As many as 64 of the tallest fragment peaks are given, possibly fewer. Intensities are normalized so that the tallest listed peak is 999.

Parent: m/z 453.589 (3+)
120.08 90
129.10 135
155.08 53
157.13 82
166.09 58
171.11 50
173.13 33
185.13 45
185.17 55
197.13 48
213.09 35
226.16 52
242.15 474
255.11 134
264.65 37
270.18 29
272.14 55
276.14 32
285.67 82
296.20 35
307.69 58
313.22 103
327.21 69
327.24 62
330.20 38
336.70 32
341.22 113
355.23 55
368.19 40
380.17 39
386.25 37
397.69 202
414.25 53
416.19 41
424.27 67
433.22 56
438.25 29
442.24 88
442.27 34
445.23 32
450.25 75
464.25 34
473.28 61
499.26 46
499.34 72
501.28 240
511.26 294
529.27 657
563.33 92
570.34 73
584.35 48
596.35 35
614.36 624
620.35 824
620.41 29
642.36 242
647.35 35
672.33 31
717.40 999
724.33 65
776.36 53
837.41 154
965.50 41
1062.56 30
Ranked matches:
1. DRLGSLPGIRQF (0.99)
Elemental formula: C60H99N19O17
Calculated mass: 1357.7466 Da
Bonds covered: 8 of 11
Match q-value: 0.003
Taxon: Caenorhabditis elegans
Ion assignments:
717.40 → y6
620.35 → y5
529.27 → b5
614.36 → a6
511.26 → b5-H2O
642.36 → b6
501.28 → a5
255.11 → b2-NH3
563.33 → y4
120.08 → F immonium
442.24 → b4
450.25 → y3
327.21 → int(RLG)
424.27 → int(PGIR)
166.09 → y1
433.22 → y3-NH3
272.14 → b2
155.08 → int(PG)
414.25 → a4
171.11 → int(LG)
368.19 → b3-NH3
276.14 → y2-H2O

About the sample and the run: The sample derives from Caenorhabditis elegans. Sample details: strain: syp-4::ha(ie29); gfp::cosa-1(meIs8); genotype: HA-tagged SYP-4, GFP-tagged COSA-1; material: meiotic nuclei from germline; time: young adult (48 hours after L1); medium: peptone-enriched nematode growth medium with E. coli OP50; treatment: bait: anti-HA antibody (SYP-4::HA); extract: anti-HA immunoprecipitation, in-gel digestion. The proteins underwent chymotrypsin digestion.